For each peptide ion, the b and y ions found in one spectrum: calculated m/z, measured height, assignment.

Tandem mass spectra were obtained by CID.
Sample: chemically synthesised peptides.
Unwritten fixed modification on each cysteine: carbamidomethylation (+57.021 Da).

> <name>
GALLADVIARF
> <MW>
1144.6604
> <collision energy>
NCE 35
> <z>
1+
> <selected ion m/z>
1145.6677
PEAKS
355.234/0.01 <b4>
393.224/0.02 <y3>
426.271/0.03 <b5>
506.309/0.03 <y4>
541.298/0.03 <b6>
605.377/1.00 <y5>
640.366/0.13 <b7>
720.404/0.07 <y6>
753.451/0.06 <b8>
791.441/0.02 <y7>
824.488/0.04 <b9>
904.525/0.04 <y8>
980.589/0.41 <b10>
1017.609/0.06 <y9>
1088.646/0.02 <y10>

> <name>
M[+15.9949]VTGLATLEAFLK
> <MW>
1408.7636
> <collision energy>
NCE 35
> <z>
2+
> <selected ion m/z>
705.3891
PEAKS
247.111/0.22 <b2>
260.197/0.04 <y2>
348.159/0.16 <b3>
405.180/0.06 <b4>
407.265/0.12 <y3>
478.302/0.16 <y4>
503.303/0.02 <y9^2>
518.264/0.30 <b5>
582.337/0.07 <y11^2>
589.301/0.23 <b6>
607.345/0.25 <y5>
690.349/0.13 <b7>
720.429/0.20 <y6>
803.433/0.09 <b8>
821.477/0.61 <y7>
892.514/0.93 <y8>
932.476/0.10 <b9>
1003.513/0.08 <b10>
1005.598/0.17 <y9>
1062.619/0.64 <y10>
1150.581/0.07 <b11>
1163.667/1.00 <y11>
1262.735/0.03 <y12>
1263.665/0.08 <b12>

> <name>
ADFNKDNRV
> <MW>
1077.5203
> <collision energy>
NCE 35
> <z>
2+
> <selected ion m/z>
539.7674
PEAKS
187.071/0.01 <b2>
274.187/0.01 <y2>
316.180/0.04 <y5^2>
334.140/0.02 <b3>
373.201/0.09 <y6^2>
388.230/0.81 <y3>
403.177/0.01 <b7^2>
446.735/1.00 <y7^2>
448.183/0.05 <b4>
481.228/0.18 <b8^2>
503.257/0.28 <y4>
504.249/0.14 <y8^2>
576.278/0.05 <b5>
631.352/0.17 <y5>
691.305/0.46 <b6>
745.395/0.10 <y6>
892.464/0.02 <y7>

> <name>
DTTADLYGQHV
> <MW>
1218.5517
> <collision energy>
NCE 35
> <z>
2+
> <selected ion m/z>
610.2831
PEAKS
255.145/0.29 <y2>
383.204/0.29 <y3>
440.225/1.00 <y4>
502.246/0.57 <y9^2>
504.194/0.29 <b5>
551.744/1.00 <b10^2>
552.770/0.43 <y10^2>
603.289/0.43 <y5>
716.373/0.43 <y6>
780.341/0.57 <b7>
831.400/0.71 <y7>
902.437/0.29 <y8>
1003.484/0.29 <y9>

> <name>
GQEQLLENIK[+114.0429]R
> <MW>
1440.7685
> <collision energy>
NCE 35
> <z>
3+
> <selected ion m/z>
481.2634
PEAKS
175.119/0.03 <y1>
186.087/0.10 <b2>
265.674/0.02 <y3^2>
315.130/0.03 <b3>
322.696/0.06 <y4^2>
387.217/0.09 <y5^2>
417.257/0.19 <y2>
443.759/0.24 <y6^2>
500.301/0.10 <y7^2>
530.341/0.04 <y3>
556.273/0.17 <b5>
564.330/0.09 <y8^2>
628.852/1.00 <y9^2>
634.336/0.01 <b10^2>
644.384/0.08 <y4>
669.357/0.04 <b6>
773.426/0.05 <y5>
798.399/0.02 <b7>
912.442/0.02 <b8>

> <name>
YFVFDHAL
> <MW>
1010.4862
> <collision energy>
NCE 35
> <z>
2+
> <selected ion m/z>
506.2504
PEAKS
228.116/0.02 <y4^2>
311.139/0.53 <b2>
340.198/0.02 <y3>
351.184/0.02 <y6^2>
405.184/0.01 <b6^2>
410.207/0.24 <b3>
424.719/0.02 <y7^2>
440.703/0.14 <b7^2>
455.225/0.07 <y4>
557.276/0.02 <b4>
602.293/0.42 <y5>
701.362/1.00 <y6>
809.362/0.01 <b6>
848.430/0.05 <y7>
880.399/0.04 <b7>

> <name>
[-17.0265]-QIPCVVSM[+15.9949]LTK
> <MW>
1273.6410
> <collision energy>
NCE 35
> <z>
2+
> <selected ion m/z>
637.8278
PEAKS
508.280/0.02 <y4>
525.770/1.00 <y9^2>
581.275/0.04 <b5>
595.312/0.13 <y5>
680.344/0.07 <b6>
694.380/0.07 <y6>
793.449/0.02 <y7>
1027.495/0.01 <b9>
1128.543/0.03 <b10>

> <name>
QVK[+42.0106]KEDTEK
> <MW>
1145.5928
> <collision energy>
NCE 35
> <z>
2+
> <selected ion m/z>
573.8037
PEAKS
228.134/0.08 <b2>
246.619/0.11 <y4^2>
263.671/0.02 <b4^2>
276.155/0.33 <y2>
311.140/0.03 <y5^2>
328.192/0.06 <b5^2>
375.187/0.03 <y6^2>
377.203/0.01 <y3>
385.706/0.03 <b6^2>
398.240/1.00 <b3>
436.230/0.02 <b7^2>
460.240/0.54 <y7^2>
492.230/0.08 <y4>
500.751/0.85 <b8^2>
509.774/0.53 <y8^2>
526.335/0.02 <b4>
749.368/0.03 <y6>
871.452/0.31 <b7>
919.473/0.04 <y7>
1000.495/0.42 <b8>
1018.542/0.24 <y8>

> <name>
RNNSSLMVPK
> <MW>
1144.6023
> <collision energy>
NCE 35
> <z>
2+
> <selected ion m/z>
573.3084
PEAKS
244.166/0.36 <y2>
343.234/0.03 <y3>
474.274/0.01 <y4>
500.256/0.02 <b9^2>
672.342/0.07 <b6>
803.383/0.17 <b7>
875.466/0.04 <y8>
902.451/1.00 <b8>

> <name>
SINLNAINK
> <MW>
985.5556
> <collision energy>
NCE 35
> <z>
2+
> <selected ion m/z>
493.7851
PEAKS
147.113/0.06 <y1>
201.123/0.25 <b2>
261.156/0.10 <y2>
315.166/0.10 <b3>
374.240/0.07 <y3>
393.727/0.13 <y7^2>
428.250/0.09 <b4>
445.277/0.07 <y4>
450.269/0.02 <y8^2>
542.293/0.04 <b5>
559.320/0.23 <y5>
613.330/0.05 <b6>
672.404/0.15 <y6>
726.414/0.05 <b7>
786.447/1.00 <y7>
840.457/0.32 <b8>

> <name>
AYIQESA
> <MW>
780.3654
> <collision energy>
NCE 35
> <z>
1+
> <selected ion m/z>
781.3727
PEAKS
235.108/0.04 <b2>
348.192/0.12 <b3>
434.188/0.22 <y4>
476.250/0.16 <b4>
547.272/0.22 <y5>
605.293/1.00 <b5>
692.325/0.80 <b6>

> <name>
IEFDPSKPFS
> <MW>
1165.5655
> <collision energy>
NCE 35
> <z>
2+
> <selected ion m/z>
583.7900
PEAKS
243.134/0.56 <b2>
253.118/0.04 <y2>
331.679/0.16 <y6^2>
350.171/0.30 <y3>
390.202/0.12 <b3>
409.208/0.04 <b7^2>
457.735/0.06 <b8^2>
462.727/0.04 <y8^2>
478.266/0.06 <y4>
505.229/1.00 <b4>
527.248/0.22 <y9^2>
531.269/0.36 <b9^2>
565.298/0.60 <y5>
602.282/0.10 <b5>
662.351/0.62 <y6>
689.314/0.04 <b6>
777.378/0.20 <y7>
817.409/0.50 <b7>
924.446/0.90 <y8>
1053.489/0.04 <y9>
1061.530/0.06 <b9>